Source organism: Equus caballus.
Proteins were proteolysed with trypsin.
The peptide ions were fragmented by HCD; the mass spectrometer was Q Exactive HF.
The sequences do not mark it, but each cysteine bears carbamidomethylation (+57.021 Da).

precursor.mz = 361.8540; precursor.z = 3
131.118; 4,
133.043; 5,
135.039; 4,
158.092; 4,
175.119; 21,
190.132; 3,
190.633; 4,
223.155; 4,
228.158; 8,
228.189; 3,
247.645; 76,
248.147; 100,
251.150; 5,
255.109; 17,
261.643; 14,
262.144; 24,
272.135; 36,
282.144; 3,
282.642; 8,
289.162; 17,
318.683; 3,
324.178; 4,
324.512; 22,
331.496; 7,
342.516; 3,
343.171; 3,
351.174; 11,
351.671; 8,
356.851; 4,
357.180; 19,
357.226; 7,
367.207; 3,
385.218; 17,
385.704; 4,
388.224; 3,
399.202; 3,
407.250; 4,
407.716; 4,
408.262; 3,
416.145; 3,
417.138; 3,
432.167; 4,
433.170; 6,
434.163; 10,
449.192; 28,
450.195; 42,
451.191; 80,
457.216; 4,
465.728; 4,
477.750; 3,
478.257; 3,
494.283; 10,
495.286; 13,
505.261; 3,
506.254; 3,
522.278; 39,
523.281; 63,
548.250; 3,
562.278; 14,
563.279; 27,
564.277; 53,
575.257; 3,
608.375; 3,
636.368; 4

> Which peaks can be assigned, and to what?
b4+	522.28
b2+	272.14
y3+	449.19
y1+	175.12
y2+	289.16
b2-NH3+	255.11
b3+	385.22
b4++	261.64
y4+	562.28
a4+	494.28
a3+	357.23
C(cam) immonium	133.04
y3-NH3+	432.17
y1-NH3+	158.09
internal-RLH	407.25
b3-H2O+	367.21

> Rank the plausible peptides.
DRLHLCNR, confident, 99%

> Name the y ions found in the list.
y1, y2, y3 and y4.

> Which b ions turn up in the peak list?
b2, b3 and b4.